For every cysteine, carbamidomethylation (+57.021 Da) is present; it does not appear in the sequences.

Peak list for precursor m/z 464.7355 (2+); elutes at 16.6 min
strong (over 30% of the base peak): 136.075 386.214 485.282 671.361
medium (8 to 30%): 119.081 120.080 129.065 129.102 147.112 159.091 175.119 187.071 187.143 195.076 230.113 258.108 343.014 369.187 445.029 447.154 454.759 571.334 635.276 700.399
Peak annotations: 175.119 is y1; 386.214 is y3; 485.282 is y4; 671.361 is y5; 129.065 is b2; 258.108 is b3; 369.187 is y3-NH3; 230.113 is a3; 187.071 is int. GE; 159.091 is imm. W
Ranked matches:
* AGEWVPNR (confidence 98%)
PTMs: none
Elemental formula: C41H61N13O12
Monoisotopic mass: 927.4563 Da
Precursor mass error: +0.2 ppm
Share of listed intensity explained: 58%
Bond coverage: 5 of 7

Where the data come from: The sample: material: biological traces on historical clothing; extract: SDS-PAGE single band, trypsin digest. Protein cleavage by trypsin. Acquisition instrument: Orbitrap Astral.